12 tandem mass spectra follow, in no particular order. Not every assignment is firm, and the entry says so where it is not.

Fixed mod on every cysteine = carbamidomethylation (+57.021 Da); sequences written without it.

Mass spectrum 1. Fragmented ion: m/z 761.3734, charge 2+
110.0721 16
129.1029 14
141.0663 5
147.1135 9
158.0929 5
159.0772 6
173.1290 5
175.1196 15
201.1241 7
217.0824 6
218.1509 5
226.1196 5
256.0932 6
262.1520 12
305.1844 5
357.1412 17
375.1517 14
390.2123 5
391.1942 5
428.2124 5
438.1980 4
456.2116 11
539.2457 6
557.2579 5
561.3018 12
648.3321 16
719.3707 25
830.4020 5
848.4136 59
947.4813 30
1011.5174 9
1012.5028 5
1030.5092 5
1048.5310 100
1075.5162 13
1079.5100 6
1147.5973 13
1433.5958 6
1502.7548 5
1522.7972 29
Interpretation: GTDTVTVEASGIESR
Chance of being right: 0.99
Next best: none
Annotated peaks: 1048.5310 -> y10, 848.4136 -> y8, 947.4813 -> y9, 719.3707 -> y7, 357.1412 -> b4-H2O, 648.3321 -> y6, 175.1196 -> y1, 375.1517 -> b4, 1147.5973 -> y11, 262.1520 -> y2, 561.3018 -> y5, 456.2116 -> b5-H2O, 201.1241 -> internal-TV, 159.0772 -> b2, 217.0824 -> internal-TD, 256.0932 -> b3-H2O, 391.1942 -> y3, 158.0929 -> y1-NH3, 173.1290 -> internal-TV-CO, 557.2579 -> b6-H2O, 830.4020 -> y8-H2O, 141.0663 -> b2-H2O

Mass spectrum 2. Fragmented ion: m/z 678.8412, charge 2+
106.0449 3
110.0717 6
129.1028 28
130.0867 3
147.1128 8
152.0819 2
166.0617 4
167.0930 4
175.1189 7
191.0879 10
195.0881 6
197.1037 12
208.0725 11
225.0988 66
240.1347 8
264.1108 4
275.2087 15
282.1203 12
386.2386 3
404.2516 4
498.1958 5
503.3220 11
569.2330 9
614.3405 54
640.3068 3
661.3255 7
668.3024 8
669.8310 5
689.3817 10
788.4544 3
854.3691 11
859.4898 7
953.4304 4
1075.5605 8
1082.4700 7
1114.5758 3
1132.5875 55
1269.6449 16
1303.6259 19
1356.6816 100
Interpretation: SHGSEAVGEVEKK
Chance of being right: 0.99
Next best: none
Annotated peaks: 1356.6816 -> p, 225.0988 -> b2, 1132.5875 -> y11, 129.1028 -> y1-H2O, 1269.6449 -> y12, 275.2087 -> y2, 282.1203 -> b3, 197.1037 -> a2, 503.3220 -> y4, 854.3691 -> b9, 689.3817 -> y6, 569.2330 -> b6, 668.3024 -> b7, 1075.5605 -> y10, 147.1128 -> y1, 1082.4700 -> b11, 859.4898 -> y8, 110.0717 -> immonium H, 195.0881 -> internal-HG, 669.8310 -> p-H2O++, 498.1958 -> b5, 404.2516 -> y3, 264.1108 -> b3-H2O, 167.0930 -> internal-HG-CO, 953.4304 -> b10, 788.4544 -> y7, 1114.5758 -> y11-H2O, 130.0867 -> y1-NH3, 386.2386 -> y3-H2O, 640.3068 -> a7

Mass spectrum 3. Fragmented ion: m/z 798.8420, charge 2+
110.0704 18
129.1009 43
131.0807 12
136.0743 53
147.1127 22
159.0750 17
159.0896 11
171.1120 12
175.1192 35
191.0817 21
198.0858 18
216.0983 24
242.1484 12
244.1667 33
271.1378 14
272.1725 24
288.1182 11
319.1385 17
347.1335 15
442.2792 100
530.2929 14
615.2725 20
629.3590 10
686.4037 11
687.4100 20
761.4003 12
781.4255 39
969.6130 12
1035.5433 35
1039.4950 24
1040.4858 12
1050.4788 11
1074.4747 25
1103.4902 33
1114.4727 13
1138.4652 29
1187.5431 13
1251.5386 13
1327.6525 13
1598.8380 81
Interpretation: GGSYEPGM[+15.9949]FANHLSN
Chance of being right: 0.60
Next best: none
Annotated peaks: 136.0743 -> immonium Y, 1103.4902 -> y10, 1039.4950 -> y10-CH4SO, 110.0704 -> immonium H, 347.1335 -> b4-H2O

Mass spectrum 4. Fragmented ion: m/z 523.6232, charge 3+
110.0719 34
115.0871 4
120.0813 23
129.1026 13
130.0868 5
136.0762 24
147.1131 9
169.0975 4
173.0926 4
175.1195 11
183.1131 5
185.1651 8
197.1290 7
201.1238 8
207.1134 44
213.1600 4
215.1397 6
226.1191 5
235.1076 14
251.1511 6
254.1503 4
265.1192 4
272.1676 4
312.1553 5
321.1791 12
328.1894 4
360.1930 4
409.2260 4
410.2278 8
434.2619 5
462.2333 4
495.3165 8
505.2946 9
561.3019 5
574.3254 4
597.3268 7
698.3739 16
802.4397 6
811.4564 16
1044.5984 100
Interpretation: VLDITPQEVQEVAK
Chance of being right: 0.90
Next best: none
Annotated peaks: 129.1026 -> y1-H2O, 147.1131 -> y1, 201.1238 -> y2-NH3, 185.1651 -> a2, 802.4397 -> y7, 130.0868 -> y1-NH3, 328.1894 -> b3, 574.3254 -> y5, 213.1600 -> b2

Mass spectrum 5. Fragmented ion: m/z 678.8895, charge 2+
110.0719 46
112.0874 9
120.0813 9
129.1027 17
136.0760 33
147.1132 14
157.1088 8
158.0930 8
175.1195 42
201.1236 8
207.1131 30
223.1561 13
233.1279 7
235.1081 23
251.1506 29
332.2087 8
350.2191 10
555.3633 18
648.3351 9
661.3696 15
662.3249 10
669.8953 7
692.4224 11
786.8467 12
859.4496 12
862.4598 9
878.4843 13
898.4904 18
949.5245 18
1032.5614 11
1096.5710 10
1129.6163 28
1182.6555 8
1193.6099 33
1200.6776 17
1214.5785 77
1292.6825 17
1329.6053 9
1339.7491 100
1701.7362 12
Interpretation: RAVISLGSNLGNR
Chance of being right: 0.90
Next best: none
Annotated peaks: 175.1195 -> y1, 1129.6163 -> y11, 1200.6776 -> y12, 112.0874 -> immonium R-NH3, 158.0930 -> y1-NH3, 157.1088 -> y1-H2O, 1182.6555 -> b12, 669.8953 -> p-H2O++

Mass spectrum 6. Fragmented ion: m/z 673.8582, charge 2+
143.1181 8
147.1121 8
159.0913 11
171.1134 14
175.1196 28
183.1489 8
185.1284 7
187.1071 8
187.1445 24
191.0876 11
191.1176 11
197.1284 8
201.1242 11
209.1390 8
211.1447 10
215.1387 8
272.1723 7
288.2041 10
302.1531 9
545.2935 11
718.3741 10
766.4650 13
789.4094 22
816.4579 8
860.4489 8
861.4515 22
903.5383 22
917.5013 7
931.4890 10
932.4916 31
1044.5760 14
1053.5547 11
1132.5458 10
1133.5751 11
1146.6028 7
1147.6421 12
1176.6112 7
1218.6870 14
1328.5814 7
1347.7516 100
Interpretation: AAAAELQFEVAAR
Chance of being right: 0.65
Next best: AVMLAGSLEEVAR at M+1 (0.20)
The fragments do not clearly separate these candidates.
Annotated peaks (best match): 175.1196 -> y1, 545.2935 -> y5, 1133.5751 -> y10

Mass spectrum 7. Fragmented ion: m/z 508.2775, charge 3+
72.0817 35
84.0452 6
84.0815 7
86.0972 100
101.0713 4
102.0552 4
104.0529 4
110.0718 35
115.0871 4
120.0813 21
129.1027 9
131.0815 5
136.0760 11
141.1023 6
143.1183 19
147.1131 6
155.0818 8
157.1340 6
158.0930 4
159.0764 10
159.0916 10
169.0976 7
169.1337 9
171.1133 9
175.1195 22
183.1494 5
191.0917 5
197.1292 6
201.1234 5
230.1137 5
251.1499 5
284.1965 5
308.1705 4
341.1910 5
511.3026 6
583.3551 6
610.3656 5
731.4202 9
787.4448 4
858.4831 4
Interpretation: WMATAPAALVGLHGK
Chance of being right: 0.90
Next best: none
Annotated peaks: 86.0972 -> immonium L/I, 110.0718 -> immonium H, 72.0817 -> immonium V, 143.1183 -> internal-GL-CO, 159.0916 -> immonium W, 171.1133 -> internal-GL, 129.1027 -> y1-H2O, 169.0976 -> internal-AP, 84.0815 -> immonium K-NH3, 511.3026 -> y5, 147.1131 -> y1, 141.1023 -> internal-AP-CO, 251.1499 -> internal-LH, 284.1965 -> internal-ALV, 610.3656 -> y6, 341.1910 -> y3, 308.1705 -> internal-GLH, 104.0529 -> immonium M

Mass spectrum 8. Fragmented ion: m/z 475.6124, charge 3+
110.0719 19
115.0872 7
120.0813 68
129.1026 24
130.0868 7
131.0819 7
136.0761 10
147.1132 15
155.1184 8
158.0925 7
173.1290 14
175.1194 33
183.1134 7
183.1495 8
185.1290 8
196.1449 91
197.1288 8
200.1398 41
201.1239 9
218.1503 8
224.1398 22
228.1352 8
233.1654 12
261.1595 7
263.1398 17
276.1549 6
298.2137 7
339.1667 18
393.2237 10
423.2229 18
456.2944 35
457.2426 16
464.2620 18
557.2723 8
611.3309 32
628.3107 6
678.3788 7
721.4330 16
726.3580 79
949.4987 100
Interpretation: PKPLSLAFDPIAR
Chance of being right: 0.60
Next best: none
Annotated peaks: 120.0813 -> immonium F, 456.2944 -> y4, 175.1194 -> y1, 158.0925 -> y1-NH3

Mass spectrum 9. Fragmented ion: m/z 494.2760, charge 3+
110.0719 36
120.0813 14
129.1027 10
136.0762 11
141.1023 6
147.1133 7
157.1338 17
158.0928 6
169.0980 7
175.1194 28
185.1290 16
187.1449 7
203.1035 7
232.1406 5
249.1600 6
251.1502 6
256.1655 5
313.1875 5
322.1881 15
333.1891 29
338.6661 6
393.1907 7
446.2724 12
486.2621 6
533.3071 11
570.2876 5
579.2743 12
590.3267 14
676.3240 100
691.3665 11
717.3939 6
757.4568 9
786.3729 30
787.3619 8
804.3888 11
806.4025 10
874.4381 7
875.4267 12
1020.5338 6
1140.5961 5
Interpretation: LPLHTLDTGSLGTR
Chance of being right: 0.99
Next best: none
Annotated peaks: 110.0719 -> immonium H, 333.1891 -> y3, 175.1194 -> y1, 590.3267 -> y6, 446.2724 -> y4, 533.3071 -> y5, 806.4025 -> y8, 158.0928 -> y1-NH3, 1020.5338 -> y10

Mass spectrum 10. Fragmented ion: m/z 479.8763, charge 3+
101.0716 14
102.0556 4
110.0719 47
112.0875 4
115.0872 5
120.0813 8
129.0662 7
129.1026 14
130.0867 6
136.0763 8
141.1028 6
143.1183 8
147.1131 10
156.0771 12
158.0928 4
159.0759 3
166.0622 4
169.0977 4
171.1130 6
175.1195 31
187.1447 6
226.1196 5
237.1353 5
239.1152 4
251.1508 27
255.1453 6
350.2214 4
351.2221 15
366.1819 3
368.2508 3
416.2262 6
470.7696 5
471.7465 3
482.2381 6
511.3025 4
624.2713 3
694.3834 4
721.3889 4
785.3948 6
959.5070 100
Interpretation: GASGGFAEHGGPAGEH
Chance of being right: 0.60
Next best: none
Annotated peaks: 110.0719 -> immonium H, 101.0716 -> a2, 156.0771 -> y1, 120.0813 -> immonium F, 129.0662 -> b2, 226.1196 -> internal-GPA, 102.0556 -> immonium E, 624.2713 -> y7

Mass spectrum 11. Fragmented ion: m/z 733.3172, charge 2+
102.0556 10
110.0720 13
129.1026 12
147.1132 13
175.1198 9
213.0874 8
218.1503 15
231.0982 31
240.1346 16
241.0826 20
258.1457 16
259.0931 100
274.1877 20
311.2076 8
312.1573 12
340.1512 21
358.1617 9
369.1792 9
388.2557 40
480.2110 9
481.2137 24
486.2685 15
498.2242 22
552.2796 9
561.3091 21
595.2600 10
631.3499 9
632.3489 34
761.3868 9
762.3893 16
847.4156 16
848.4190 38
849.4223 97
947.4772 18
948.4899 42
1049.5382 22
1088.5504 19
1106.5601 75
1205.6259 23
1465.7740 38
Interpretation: FEPAGM[+15.9949]TDDPDVR
Chance of being right: 0.90
Next best: none
Annotated peaks: 274.1877 -> y2, 486.2685 -> y4, 102.0556 -> immonium E, 595.2600 -> y11++, 175.1198 -> y1

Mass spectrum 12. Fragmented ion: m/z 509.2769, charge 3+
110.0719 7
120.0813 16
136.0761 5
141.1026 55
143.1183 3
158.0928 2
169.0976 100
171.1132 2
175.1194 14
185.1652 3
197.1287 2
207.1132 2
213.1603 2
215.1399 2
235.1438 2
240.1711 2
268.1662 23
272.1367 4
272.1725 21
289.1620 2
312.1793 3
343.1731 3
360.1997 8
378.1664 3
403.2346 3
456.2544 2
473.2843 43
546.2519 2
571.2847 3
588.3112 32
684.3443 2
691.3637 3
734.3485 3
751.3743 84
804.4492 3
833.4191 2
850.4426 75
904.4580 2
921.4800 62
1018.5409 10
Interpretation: FSTVHLGGLNLDPR
Chance of being right: 0.50
Next best: none
Annotated peaks: 272.1725 -> y2, 120.0813 -> immonium F, 175.1194 -> y1, 110.0719 -> immonium H, 207.1132 -> a2, 158.0928 -> y1-NH3

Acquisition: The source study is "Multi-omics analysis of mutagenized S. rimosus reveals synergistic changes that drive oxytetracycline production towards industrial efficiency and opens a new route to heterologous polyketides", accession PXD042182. Source organism: Streptomyces rimosus subsp. rimosus. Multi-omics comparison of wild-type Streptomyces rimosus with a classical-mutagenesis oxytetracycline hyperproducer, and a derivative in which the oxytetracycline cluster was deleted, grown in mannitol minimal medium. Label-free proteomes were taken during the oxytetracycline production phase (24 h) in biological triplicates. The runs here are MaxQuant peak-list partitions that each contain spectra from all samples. Cleavage enzyme: trypsin. Acquired on Q Exactive HF. Fragments with a clear isotope pattern were recalculated as singly charged ions.